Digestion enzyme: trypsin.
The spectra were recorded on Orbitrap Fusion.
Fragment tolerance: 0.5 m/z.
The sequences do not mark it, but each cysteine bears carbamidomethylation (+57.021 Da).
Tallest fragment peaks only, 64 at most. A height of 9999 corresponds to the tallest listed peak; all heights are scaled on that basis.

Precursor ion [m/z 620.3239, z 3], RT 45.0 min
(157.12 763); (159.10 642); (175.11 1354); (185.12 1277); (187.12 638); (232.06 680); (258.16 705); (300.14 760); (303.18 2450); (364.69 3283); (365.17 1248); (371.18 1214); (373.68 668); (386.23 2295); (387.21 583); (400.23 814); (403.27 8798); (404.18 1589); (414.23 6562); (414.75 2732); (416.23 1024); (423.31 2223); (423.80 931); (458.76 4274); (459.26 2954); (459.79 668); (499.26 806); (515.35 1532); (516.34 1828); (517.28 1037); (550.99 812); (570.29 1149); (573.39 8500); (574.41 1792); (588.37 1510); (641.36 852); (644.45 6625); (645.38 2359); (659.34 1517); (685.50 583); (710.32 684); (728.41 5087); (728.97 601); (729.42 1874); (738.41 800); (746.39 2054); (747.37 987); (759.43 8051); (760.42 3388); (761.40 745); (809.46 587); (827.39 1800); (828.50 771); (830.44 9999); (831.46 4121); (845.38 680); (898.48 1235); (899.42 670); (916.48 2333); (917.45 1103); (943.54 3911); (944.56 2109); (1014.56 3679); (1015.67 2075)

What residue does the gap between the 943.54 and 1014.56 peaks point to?
The gap equals 71.02 and corresponds to alanine (A), which has a residue mass of 71.04.

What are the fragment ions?
y1-H2O	157.12
y1	175.11
b2	232.06
b3	303.18
b8++	373.68
y3-NH3	386.23
y3-NH3 M+1	387.21
y3	403.27
y3 M+1	404.18
b9-H2O++	414.23
b4	416.23
b9++	423.31
b10++	458.76
b11++	515.35
y4	516.34
b12++	550.99
b6-H2O	570.29
y5	573.39
y5 M+1	574.41
b6	588.37
b7-H2O	641.36
y6	644.45
y6 M+1	645.38
b7	659.34
b8-H2O	728.41
b16++	728.97
b8	746.39
b8 M+1	747.37
y7	759.43
y7 M+1	760.42
y8	830.44
y8 M+1	831.46
b9	845.38
b10-H2O	898.48
b10-H2O M+1	899.42
b10	916.48
b10 M+1	917.45
y9	943.54
y9 M+1	944.56
y10	1014.56
y10 M+1	1015.67

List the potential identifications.
CAALTAASVALADAGIPMR
Estimated confidence: 0.99

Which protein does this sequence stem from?
Exosome complex component Rrp41 (rrp41, A9A5C9), residues 138 to 156.

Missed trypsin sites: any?
No site was missed.